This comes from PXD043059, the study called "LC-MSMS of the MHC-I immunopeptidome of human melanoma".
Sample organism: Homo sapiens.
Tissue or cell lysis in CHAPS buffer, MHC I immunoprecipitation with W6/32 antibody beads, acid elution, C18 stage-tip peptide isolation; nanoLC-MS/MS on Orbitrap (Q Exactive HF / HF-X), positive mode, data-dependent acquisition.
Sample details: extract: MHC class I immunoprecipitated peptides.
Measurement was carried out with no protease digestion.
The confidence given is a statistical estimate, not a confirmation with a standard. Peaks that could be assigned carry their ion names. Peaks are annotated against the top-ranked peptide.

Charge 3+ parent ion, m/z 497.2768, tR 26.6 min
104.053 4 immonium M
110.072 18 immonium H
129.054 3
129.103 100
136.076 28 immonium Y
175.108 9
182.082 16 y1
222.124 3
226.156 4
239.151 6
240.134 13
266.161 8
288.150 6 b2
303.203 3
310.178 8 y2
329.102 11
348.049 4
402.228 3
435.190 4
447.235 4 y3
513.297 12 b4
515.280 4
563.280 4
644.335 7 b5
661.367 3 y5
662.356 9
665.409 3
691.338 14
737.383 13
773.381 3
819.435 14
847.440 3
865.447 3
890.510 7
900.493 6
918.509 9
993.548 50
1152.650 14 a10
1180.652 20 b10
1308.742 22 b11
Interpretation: RMPKMGKTIHKY (near certain, 99%)
Modified residues: none
Mass error: +1.9 ppm
Source protein: U5 small nuclear ribonucleoprotein 200 kDa helicase (SNRNP200, O75643)